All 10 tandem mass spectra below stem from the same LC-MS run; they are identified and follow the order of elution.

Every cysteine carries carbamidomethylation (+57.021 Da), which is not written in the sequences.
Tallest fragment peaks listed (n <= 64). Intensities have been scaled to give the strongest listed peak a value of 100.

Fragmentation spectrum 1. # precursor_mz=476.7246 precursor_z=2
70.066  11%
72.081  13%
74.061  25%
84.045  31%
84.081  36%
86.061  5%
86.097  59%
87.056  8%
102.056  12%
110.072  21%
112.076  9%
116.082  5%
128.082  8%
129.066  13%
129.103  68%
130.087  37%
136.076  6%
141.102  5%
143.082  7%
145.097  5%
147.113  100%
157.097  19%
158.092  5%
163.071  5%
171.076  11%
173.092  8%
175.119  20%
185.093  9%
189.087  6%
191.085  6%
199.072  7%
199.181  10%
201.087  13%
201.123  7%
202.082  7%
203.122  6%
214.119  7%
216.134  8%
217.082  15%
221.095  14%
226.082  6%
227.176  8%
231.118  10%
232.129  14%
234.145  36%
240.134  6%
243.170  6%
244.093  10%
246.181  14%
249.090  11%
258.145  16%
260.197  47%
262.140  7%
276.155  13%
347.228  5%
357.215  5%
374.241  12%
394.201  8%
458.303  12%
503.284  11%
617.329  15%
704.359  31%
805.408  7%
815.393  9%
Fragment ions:
74.061,Imm-T
84.045,Imm-E-H2O
84.081,Imm-K-NH3
86.097,Imm-L/I
87.056,Imm-N
102.056,Imm-E
129.103,y1-H2O
130.087,y1-NH3
147.113,y1
185.093,b2-CH4SO
221.095,a2
243.170,y2-NH3
249.090,b2
260.197,y2
357.215,y3-NH3
374.241,y3
394.201,y7-H2O++
503.284,y4
617.329,y5
704.359,y6
805.408,y7
Assignment: M(+15.99)TSNENLK
How sure: near certain, 99%

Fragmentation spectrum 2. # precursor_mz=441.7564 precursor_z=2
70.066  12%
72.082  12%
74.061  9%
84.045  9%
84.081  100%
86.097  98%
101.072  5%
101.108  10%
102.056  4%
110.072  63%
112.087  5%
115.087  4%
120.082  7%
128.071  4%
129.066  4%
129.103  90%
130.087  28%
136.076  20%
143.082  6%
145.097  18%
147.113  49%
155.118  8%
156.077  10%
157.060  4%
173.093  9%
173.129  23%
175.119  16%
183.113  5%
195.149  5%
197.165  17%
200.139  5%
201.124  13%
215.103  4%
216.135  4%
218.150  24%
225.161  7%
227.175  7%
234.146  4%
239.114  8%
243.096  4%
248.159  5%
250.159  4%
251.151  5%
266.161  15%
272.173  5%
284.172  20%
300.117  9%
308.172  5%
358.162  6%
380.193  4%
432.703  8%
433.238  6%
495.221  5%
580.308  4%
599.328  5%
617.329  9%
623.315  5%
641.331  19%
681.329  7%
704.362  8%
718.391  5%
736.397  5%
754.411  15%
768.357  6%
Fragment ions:
84.045,Imm-E-H2O
84.081,Imm-K-NH3
86.097,Imm-L/I
101.108,a1
102.056,Imm-E
110.072,Imm-H
129.103,y1-H2O
130.087,y1-NH3
147.113,y1
225.161,b2-NH3
266.161,y2-H2O
284.172,y2
358.162,IDE internal
380.193,EIH internal
433.238,precursor-NH3++
495.221,DEIH internal
623.315,y5-H2O
641.331,y5
718.391,b6-H2O
736.397,b6
754.411,y6
Assignment: KIDEIHK
How sure: very likely, 95%

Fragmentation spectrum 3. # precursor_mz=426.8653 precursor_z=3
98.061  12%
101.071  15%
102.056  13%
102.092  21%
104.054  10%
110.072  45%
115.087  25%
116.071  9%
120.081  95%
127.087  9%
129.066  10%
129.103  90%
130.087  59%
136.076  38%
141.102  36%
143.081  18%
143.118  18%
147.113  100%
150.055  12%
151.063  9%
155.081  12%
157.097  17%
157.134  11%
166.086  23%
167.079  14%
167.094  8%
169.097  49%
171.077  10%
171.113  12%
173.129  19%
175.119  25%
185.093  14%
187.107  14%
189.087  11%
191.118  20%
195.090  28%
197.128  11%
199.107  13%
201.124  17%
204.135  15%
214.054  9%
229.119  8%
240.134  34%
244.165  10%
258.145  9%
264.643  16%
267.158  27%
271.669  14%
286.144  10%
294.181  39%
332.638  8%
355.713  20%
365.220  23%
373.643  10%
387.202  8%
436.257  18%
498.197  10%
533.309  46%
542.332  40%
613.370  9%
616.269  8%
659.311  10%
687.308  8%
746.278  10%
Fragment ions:
104.054,Imm-M
110.072,Imm-H
120.081,Imm-F
129.103,y1-H2O
130.087,y1-NH3
147.113,y1
185.093,b2-CH4SO
240.134,PAA internal
267.158,y5++
294.181,y2
365.220,y3
373.643,b7++
387.202,PAAF internal
436.257,y4
533.309,y5
746.278,b7
Assignment: TM(+15.99)GHTSDPAAFK
How sure: very likely, 90%

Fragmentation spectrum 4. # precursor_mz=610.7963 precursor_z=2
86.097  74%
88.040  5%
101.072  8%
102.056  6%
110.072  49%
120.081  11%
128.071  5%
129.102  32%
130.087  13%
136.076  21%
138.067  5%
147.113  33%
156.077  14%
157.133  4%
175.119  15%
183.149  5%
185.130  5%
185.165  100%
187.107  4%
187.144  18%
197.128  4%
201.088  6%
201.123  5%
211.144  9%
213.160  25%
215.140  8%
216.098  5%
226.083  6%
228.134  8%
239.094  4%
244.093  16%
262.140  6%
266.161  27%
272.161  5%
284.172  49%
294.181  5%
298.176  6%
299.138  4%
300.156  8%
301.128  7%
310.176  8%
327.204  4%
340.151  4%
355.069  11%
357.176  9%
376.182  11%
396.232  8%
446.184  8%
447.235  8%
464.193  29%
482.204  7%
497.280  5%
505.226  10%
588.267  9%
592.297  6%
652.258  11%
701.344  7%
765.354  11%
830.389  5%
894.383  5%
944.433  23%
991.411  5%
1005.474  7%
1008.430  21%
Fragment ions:
86.097,Imm-L/I
88.040,Imm-D
102.056,Imm-E
129.102,y1-H2O
130.087,y1-NH3
147.113,y1
185.165,a2
213.160,b2
262.140,y2
310.176,b3-NH3
327.204,b3
357.176,INE internal
376.182,y3
505.226,y4
652.258,y5
701.344,y6-CH4SO
765.354,y6
830.389,y7-CH4SO
894.383,y7
944.433,y8-CH4SO
991.411,y8-NH3
1008.430,y8
Assignment: VINELM(+15.99)ENDK
How sure: near certain, 99%

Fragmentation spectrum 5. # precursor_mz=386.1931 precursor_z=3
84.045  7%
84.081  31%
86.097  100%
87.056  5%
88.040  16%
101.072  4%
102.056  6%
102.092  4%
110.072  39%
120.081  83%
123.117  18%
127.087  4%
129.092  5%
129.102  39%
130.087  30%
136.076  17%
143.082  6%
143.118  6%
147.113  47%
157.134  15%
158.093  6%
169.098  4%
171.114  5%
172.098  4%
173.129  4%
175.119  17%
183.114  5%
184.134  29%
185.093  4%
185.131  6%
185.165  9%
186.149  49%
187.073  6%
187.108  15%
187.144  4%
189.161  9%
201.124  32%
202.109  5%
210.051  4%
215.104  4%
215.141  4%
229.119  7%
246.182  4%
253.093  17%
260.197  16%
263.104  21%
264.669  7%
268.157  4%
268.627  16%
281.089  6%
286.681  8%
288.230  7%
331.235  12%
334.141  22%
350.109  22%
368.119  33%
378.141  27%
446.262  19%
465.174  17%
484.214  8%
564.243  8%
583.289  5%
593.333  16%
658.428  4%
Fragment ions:
84.081,Imm-K-NH3
86.097,Imm-L/I
88.040,a1
110.072,Imm-H
120.081,Imm-F
129.102,y1-H2O
130.087,y1-NH3
147.113,y1
157.134,AL-CO internal
185.131,AL internal
187.073,DA internal
253.093,b2
260.197,y2
263.104,FD internal
331.235,y3
334.141,FDA internal
350.109,b3-H2O
368.119,b3
446.262,y4
465.174,b4
564.243,b5
593.333,y5
Assignment: DHDPVFDALK
How sure: near certain, 99%

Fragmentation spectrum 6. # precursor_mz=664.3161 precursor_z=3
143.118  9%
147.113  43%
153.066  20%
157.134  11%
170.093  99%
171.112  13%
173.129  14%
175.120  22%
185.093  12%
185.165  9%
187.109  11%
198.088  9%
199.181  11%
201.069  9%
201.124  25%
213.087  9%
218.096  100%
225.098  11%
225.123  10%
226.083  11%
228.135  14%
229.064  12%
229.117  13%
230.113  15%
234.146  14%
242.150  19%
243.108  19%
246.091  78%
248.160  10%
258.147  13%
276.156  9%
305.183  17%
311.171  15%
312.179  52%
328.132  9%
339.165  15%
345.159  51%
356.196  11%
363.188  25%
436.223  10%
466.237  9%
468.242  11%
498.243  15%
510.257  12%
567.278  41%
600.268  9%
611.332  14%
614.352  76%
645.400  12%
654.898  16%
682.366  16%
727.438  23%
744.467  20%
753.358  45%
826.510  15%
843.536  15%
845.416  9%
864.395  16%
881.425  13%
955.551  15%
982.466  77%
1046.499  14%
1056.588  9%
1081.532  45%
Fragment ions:
175.120,y1
225.123,b2-NH3
242.150,b2
312.179,y2
339.165,b3-H2O
498.243,y4
611.332,y5
682.366,y6
845.416,y7
1046.499,y9
Assignment: LQDSCIDLSNYAIADHR
How sure: very likely, 90%
Another precursor seems to contribute: QNLQVVVQIASK, 2+, precursor 663.89. Ions: y1 147.113, y2 234.146, b2 243.108, y3 305.183, b3 356.196, y7 744.467, y8 843.536

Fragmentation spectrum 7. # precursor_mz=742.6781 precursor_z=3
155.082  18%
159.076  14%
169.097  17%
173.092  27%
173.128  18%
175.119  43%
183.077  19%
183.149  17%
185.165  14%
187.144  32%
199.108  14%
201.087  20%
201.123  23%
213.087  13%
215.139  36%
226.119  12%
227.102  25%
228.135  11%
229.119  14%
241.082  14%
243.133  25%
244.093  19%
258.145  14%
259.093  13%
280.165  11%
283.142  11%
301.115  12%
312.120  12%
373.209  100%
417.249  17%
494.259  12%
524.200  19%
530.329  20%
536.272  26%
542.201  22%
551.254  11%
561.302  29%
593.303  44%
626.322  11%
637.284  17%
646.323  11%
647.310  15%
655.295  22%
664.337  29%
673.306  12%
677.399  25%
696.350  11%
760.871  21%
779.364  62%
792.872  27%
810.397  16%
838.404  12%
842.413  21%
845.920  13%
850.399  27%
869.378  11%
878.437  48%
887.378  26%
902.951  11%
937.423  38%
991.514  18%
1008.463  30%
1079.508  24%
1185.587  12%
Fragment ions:
173.092,a2
183.077,b2-H2O
201.087,b2
258.145,y2-H2O
312.120,b3-H2O
373.209,y3
536.272,y4
542.201,b5-H2O
646.323,y5-H2O
647.310,y5-NH3
655.295,b6-H2O
664.337,y5
673.306,b6
779.364,y6
850.399,y7
887.378,b8-H2O
937.423,y8
1008.463,y9
1079.508,y10
Assignment: EAEETLMTLEAASADQYPEK
How sure: near certain, 99%

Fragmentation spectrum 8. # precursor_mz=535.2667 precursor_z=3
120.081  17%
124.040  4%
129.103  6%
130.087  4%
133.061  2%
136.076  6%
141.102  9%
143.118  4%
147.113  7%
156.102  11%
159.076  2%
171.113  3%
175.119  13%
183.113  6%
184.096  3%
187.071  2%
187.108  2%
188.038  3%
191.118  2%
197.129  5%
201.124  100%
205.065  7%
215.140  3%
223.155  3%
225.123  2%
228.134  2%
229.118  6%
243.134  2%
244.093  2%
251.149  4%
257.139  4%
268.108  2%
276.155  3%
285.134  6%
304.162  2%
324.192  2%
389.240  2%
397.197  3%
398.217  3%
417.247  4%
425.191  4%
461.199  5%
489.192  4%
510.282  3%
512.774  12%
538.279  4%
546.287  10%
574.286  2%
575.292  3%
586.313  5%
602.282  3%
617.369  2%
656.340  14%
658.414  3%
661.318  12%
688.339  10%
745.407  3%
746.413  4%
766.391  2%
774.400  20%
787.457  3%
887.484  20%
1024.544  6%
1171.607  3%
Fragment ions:
120.081,Imm-F
143.118,IG-CO internal
171.113,IG internal
175.119,y1
201.124,a2
205.065,GM(+15.99) internal
215.140,EI-CO internal
223.155,HL-CO internal
225.123,EI-H2O internal
229.118,b2
243.134,EI internal
251.149,HL internal
257.139,FH-CO internal
285.134,FH internal
304.162,y2
398.217,FHL internal
417.247,y3
489.192,GM(+15.99)FH internal
512.774,y8++
546.287,y4
586.313,y9++
656.340,y11-CH4SO++
661.318,y5
688.339,y11++
766.391,b7-CH4SO
774.400,y6
887.484,y7
1024.544,y8
1171.607,y9
Assignment: DIGM(+15.99)FHLIDEIER
How sure: near certain, 99%

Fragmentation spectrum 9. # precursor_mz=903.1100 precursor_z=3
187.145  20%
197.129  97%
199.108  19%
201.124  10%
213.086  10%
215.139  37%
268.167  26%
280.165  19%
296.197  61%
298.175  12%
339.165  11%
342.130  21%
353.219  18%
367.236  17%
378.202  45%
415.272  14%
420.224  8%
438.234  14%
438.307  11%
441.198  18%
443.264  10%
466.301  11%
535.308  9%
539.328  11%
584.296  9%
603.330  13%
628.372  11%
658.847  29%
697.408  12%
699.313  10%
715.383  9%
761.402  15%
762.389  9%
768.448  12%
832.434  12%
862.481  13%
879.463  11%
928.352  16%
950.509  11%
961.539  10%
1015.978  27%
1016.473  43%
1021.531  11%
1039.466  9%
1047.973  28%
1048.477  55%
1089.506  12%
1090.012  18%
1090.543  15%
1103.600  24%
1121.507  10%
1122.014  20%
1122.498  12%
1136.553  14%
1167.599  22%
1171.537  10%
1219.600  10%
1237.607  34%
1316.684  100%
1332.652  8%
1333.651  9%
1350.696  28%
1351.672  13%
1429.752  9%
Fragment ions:
268.167,b3
367.236,b4
438.307,a5
466.301,b5
539.328,y5-CH4SO
584.296,y11++
603.330,y5
761.402,y7
832.434,y8
1015.978,y19-CH4SO++
1016.473,y19-CH4SO++ isotope
1039.466,y19-NH3++
1047.973,y19++
1048.477,y19++ isotope
1089.506,y20-CH4SO++
1090.012,y20-CH4SO++ isotope
1103.600,y11-CH4SO
1121.507,y20++
1122.014,y20++ isotope
1167.599,y11
Assignment: GLPVVFPDEVEENDPTHAGTPM(+15.99)LAR
How sure: very likely, 90%

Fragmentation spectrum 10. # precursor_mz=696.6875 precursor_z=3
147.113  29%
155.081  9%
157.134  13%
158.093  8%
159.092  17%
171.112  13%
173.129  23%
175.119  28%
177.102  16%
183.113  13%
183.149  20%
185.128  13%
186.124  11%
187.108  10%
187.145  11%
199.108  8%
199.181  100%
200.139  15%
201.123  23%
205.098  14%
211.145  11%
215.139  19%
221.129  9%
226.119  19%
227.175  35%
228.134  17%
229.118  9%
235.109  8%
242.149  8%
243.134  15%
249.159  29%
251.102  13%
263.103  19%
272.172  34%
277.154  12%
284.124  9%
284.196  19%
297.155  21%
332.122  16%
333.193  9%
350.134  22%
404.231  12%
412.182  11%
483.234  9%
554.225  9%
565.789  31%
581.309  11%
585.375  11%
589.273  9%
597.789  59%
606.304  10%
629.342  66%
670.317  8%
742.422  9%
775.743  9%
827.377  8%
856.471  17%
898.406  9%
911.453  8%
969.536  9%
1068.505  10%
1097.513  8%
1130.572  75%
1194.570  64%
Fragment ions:
147.113,y1
159.092,Imm-W
249.159,a2
277.154,b2
333.193,y2
404.231,y3
629.342,y5
742.422,y6
856.471,y7
Assignment: YLNSDNVQNALNIPQAWK
How sure: very likely, 90%
Another precursor seems to contribute: LIGFFDSIPGEQIM(+15.99)NHPR, 3+, precursor 696.35. Ions: y1 175.119, b2 227.175, y2 272.172, b3 284.196, y7 911.453, y9 1097.513, y10 1194.570

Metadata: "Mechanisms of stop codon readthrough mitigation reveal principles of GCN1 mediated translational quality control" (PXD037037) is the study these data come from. Species listed for the study: Caenorhabditis elegans and Homo sapiens. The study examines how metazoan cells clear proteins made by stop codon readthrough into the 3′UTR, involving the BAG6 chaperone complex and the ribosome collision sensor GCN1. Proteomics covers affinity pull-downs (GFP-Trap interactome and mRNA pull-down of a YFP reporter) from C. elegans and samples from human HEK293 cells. The protease here was trypsin. Run on Q Exactive HF, fragmented with HCD.